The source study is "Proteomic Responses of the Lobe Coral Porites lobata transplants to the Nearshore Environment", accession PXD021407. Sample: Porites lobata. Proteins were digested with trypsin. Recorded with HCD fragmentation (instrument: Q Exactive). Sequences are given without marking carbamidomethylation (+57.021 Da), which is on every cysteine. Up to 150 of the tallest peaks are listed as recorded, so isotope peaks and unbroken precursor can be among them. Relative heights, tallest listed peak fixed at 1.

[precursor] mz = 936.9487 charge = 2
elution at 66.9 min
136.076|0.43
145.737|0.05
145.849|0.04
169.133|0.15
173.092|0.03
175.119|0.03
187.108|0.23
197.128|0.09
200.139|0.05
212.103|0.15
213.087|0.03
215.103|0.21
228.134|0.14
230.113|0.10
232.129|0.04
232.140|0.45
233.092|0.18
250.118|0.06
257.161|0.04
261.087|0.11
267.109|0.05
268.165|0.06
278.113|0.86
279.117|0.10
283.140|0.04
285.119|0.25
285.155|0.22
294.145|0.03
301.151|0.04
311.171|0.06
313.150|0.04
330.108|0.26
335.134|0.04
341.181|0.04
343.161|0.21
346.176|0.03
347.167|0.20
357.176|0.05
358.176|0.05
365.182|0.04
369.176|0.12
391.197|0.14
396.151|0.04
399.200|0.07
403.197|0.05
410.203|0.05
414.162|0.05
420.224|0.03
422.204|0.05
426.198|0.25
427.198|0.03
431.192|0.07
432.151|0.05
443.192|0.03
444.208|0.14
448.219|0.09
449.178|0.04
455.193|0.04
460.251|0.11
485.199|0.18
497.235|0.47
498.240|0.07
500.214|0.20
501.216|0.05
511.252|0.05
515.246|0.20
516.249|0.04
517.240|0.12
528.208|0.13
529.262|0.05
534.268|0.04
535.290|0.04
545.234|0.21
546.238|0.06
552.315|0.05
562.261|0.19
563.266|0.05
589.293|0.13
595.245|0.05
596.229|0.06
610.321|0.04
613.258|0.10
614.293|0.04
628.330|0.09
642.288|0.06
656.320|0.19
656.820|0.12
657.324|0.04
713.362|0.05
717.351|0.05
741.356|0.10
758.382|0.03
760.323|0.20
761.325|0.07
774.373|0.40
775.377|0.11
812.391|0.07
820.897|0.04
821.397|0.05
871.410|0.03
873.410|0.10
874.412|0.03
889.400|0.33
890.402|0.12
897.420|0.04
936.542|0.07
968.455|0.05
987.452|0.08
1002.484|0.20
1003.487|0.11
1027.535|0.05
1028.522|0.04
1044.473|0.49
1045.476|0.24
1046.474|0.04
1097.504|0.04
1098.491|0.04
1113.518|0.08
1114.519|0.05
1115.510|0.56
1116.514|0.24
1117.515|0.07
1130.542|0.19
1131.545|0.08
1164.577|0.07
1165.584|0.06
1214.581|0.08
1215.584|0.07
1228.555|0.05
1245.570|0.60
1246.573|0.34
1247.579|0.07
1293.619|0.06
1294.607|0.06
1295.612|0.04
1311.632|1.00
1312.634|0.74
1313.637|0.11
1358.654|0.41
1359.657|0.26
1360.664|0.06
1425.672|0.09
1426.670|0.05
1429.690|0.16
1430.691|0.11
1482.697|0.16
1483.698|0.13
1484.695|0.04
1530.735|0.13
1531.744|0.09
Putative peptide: YNLGNPVAGNLFQAEHE, probability 99%
Theoretical neutral mass: 1871.8802 Da
Precursor mass error: +1.4 ppm
Bond coverage: 14 of 16
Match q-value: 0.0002
Organism: Porites lobata
Precursor neutral mass: 1871.883 Da
Assigned peaks:
285.119  y2
414.162  y3
485.199  y4
613.258  y5
760.323  y6
873.410  y7
987.452  y8
1044.473  y9
1115.510  y10
1214.581  y11
1311.632  y12
656.320  y12++
1425.672  y13
1482.697  y14
278.113  b2
391.197  b3
448.219  b4
562.261  b5
758.382  b7
267.109  y2-H2O
396.151  y3-H2O
595.245  y5-H2O
596.229  y5-NH3
1097.504  y10-H2O
1098.491  y10-NH3
1293.619  y12-H2O
1294.607  y12-NH3
261.087  b2-NH3
431.192  b4-NH3
545.234  b5-NH3
642.288  b6-NH3
741.356  b7-NH3
812.391  b8-NH3
250.118  a2
420.224  a4
534.268  a5
169.133  int PV-CO
197.128  int PV
200.139  int NL-CO
212.103  int NP
228.134  int NL
268.165  int PVA
285.155  int NLG
311.171  int NPV
399.200  int NLGN
552.315  int PVAGNL
136.076  imm. Y
279.117  b2 M+1
546.238  b5-NH3 M+1
563.266  b5 M+1
656.820  y12++ M+1
657.324  y12++ M+2
761.325  y6 M+1
874.412  y7 M+1
1045.476  y9 M+1
1046.474  y9 M+2
1116.514  y10 M+1
1117.515  y10 M+2
1215.584  y11 M+1
1295.612  y12-NH3 M+1
1312.634  y12 M+1
1313.637  y12 M+2
1426.670  y13 M+1
1483.698  y14 M+1
1484.695  y14 M+2